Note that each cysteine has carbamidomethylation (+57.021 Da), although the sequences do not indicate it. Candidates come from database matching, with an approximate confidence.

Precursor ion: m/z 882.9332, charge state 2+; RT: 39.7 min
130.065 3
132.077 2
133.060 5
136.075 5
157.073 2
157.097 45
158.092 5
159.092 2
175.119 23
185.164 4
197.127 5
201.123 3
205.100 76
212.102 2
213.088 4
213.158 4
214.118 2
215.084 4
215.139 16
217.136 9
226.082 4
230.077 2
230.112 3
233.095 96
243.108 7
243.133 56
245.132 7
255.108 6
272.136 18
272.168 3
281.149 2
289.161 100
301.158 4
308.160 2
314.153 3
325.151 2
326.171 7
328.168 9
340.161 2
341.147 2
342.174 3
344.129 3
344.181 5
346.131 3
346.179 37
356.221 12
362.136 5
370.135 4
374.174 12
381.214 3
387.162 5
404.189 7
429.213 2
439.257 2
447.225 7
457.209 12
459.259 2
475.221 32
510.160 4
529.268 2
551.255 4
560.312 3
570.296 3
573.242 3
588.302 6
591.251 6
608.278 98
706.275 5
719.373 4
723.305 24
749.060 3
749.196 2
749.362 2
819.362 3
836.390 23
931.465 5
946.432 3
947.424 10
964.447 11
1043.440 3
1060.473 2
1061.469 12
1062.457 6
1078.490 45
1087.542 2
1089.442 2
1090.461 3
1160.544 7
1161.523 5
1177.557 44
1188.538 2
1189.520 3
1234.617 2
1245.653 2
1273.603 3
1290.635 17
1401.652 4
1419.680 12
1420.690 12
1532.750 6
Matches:
#1 TMLEIVNQLDGFDNR - confident
Modifications: none
Elemental formula: C75H121N21O26S
Calculated monoisotopic mass: 1763.8512 Da
Matched intensity: 79%
Bonds covered: 13 of 14
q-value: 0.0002
Protein match: 26S protease regulatory subunit 7, putative (PF3D7_1311500, Q8IEK3)
Taxon: Plasmodium falciparum
Observed mass: 1763.852 Da
Residues the ladder does not order: T1-M2
Fragment matches:
ion	m/z
y1	175.12
y2	289.16
y3	404.19
y4	551.26
y5	608.28
y6	723.31
y7	836.39
y8	964.45
y9	1078.49
y10	1177.56
y11	1290.64
y12	1419.68
b2	233.10
b3	346.18
b4	475.22
b5	588.30
y1-NH3	158.09
y2-NH3	272.14
y3-NH3	387.16
y5-NH3	591.25
y6-NH3	706.28
y7-NH3	819.36
y8-H2O	946.43
y8-NH3	947.42
y9-H2O	1060.47
y9-NH3	1061.47
b2-H2O	215.08
b3-H2O	328.17
b4-H2O	457.21
b5-H2O	570.30
a2	205.10
a4	447.23
a5	560.31
internal IV-CO	185.16
internal IV	213.16
internal VN	214.12
internal LE-CO	215.14
internal ML-CO	217.14
internal DN	230.08
internal NQ	243.11
internal LE	243.13
internal ML	245.13
internal VNQ	342.17
internal MLE	374.17
y12 iso1	1420.69

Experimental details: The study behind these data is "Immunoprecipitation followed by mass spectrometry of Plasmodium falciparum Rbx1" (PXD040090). Taxon: Plasmodium falciparum 3D7. The sample: genotype: episomal PfRbx1-myc expression; treatment: Myc-Trap immunoprecipitation; extract: anti-Myc immunoprecipitate eluate. The digest was prepared with trypsin. Which instrument and fragmentation? Q Exactive HF and HCD.